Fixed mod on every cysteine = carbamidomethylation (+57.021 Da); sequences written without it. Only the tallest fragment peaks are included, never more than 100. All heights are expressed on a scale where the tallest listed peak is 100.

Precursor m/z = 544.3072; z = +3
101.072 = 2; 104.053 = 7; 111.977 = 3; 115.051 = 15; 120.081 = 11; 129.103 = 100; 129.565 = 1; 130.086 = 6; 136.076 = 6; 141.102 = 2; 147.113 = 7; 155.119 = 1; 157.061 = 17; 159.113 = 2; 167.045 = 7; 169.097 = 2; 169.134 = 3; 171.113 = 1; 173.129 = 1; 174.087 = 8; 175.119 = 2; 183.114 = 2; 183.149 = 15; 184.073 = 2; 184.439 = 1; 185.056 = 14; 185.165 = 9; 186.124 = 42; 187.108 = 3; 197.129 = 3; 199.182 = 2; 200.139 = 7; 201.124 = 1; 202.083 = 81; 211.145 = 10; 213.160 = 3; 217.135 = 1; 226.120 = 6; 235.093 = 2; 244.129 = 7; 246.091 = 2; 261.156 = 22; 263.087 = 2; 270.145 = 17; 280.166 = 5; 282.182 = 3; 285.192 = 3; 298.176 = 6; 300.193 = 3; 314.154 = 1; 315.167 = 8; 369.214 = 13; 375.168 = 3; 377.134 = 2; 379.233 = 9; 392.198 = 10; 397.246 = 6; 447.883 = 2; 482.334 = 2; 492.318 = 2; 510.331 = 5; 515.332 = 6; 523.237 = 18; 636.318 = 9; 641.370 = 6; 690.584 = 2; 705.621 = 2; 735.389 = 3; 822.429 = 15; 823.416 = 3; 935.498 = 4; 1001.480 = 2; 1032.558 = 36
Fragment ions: 147.113 is y1+ | 261.156 is y2+ | 392.198 is y3+ | 523.237 is y4+ | 636.318 is y5+ | 735.389 is y6+ | 822.429 is y7+ | 935.498 is y8+ | 1032.558 is y9+ | 202.083 is b2+ | 315.167 is b3+ | 129.103 is y1-H2O+ | 130.086 is y1-NH3+ | 244.129 is y2-NH3+ | 375.168 is y3-NH3+ | 184.073 is b2-H2O+ | 185.056 is b2-NH3+ | 174.087 is a2+ | 280.166 is int(PLS-H2O) | 282.182 is int(LSV-H2O) | 285.192 is int(VGK) | 298.176 is int(PLS) | 300.193 is int(LSV) | 377.134 is int(MMN) | 397.246 is int(PLSV) | 510.331 is int(PLSVL) | 641.370 is int(PLSVLM) | 104.053 is Imm-M
Best candidate: SNIVGKPLSVLMMNK (99%)
Chemical formula: C71H127N19O20S2
Error: +3.2 ppm
Matched intensity: 61%
Backbone bonds with an ion: 11 of 14
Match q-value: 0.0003
Protein match: Bifunctional protein FolD (folD, S5ZWL1)
Protein positions: 167-181
Observed mass: 1629.900 Da
Order taken from the database: S1-N2, V4-K6

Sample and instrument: The sample: organism: Treponema pedis; material: cell pellet. Protease: trypsin. Mass spectrometer: Q Exactive.